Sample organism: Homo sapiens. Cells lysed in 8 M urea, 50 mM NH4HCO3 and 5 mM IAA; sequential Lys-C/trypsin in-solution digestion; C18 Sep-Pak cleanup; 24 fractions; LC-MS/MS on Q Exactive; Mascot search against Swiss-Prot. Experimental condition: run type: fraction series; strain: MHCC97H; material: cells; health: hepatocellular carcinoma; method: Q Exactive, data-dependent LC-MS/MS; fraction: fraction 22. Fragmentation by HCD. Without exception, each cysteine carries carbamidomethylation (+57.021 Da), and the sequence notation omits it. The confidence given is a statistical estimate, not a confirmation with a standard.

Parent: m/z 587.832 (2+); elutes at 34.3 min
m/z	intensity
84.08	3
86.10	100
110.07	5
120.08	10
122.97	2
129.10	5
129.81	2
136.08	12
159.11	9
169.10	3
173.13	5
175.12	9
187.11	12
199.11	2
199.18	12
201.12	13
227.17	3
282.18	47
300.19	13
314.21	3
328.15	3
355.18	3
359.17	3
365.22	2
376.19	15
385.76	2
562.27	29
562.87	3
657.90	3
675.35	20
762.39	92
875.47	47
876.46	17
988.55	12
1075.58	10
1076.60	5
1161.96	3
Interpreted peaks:
ion	m/z
y1	175.12
y3	376.19
y4	562.27
y5	675.35
y6	762.39
y7	875.47
y8	988.55
y9	1075.58
b2	187.11
b3	300.19
y3-NH3	359.17
b2-H2O	169.10
b3-H2O	282.18
a2	159.11
SL-CO internal	173.13
LL-CO internal	199.18
SL internal	201.12
LL internal	227.17
SLL internal	314.21
immonium L/I	86.10
Best candidate: VSLLSLWSNR [very high, 99%]
Modifications: none
Chemical formula: C53H87N15O15
Calculated mass: 1173.6506 Da
Matched intensity: 85%
Bond coverage: 8 of 9
Source protein: Integrator complex subunit 13 (INTS13, Q9NVM9)
Protein positions: 651-660
Organism: Homo sapiens
Measured neutral mass: 1173.649 Da